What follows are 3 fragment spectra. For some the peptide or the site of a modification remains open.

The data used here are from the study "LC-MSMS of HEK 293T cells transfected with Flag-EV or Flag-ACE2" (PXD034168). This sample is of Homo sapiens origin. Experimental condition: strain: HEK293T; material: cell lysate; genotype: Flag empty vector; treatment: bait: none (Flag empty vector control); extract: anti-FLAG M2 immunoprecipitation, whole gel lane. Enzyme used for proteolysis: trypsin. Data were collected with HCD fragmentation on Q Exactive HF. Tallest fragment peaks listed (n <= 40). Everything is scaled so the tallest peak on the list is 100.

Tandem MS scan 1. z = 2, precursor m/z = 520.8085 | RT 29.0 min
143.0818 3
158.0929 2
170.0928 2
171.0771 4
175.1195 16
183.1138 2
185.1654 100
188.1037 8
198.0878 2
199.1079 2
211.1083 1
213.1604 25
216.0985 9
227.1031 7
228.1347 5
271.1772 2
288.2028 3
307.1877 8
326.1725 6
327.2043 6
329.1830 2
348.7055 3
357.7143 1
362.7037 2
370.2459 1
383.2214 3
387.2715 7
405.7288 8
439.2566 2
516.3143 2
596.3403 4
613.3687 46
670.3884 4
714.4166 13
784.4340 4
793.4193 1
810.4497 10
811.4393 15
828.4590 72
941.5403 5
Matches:
- VINTPEVLR | 0.95
What each peak is:
- 158.0929: y1-NH3
- 175.1195: y1
- 185.1654: a2
- 188.1037: int NT-CO
- 198.0878: int NT-H2O
- 199.1079: int TP
- 213.1604: b2
- 216.0985: int NT
- 227.1031: int PE
- 228.1347: int IN
- 271.1772: y2-NH3
- 288.2028: y2
- 307.1877: y5(2+)
- 326.1725: int PEV
- 327.2043: b3
- 329.1830: int INT
- 348.7055: y6-H2O(2+)
- 357.7143: y6(2+)
- 370.2459: y3-NH3
- 387.2715: y3
- 405.7288: y7-H2O(2+)
- 439.2566: int PEVL
- 516.3143: y4
- 596.3403: y5-NH3
- 613.3687: y5
- 714.4166: y6
- 810.4497: y7-H2O
- 811.4393: y7-NH3
- 828.4590: y7
- 941.5403: y8

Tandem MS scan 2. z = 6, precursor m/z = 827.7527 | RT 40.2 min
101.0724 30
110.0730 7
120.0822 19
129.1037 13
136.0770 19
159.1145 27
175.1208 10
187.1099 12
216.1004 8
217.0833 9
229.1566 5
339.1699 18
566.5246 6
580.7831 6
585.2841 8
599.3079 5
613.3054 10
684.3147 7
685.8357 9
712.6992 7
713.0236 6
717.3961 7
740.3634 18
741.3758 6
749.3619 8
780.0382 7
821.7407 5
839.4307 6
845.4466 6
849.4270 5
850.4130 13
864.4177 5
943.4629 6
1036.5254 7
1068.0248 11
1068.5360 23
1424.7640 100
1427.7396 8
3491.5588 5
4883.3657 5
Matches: no confident match

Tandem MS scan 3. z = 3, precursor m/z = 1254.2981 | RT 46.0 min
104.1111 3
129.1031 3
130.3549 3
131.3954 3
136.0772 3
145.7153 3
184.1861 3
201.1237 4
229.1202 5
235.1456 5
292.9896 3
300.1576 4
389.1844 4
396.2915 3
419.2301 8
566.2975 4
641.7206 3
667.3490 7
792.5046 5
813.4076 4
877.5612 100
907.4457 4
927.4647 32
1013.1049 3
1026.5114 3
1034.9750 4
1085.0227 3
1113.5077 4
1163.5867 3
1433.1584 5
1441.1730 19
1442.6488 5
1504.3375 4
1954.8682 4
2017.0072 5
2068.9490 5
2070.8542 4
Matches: no reliable match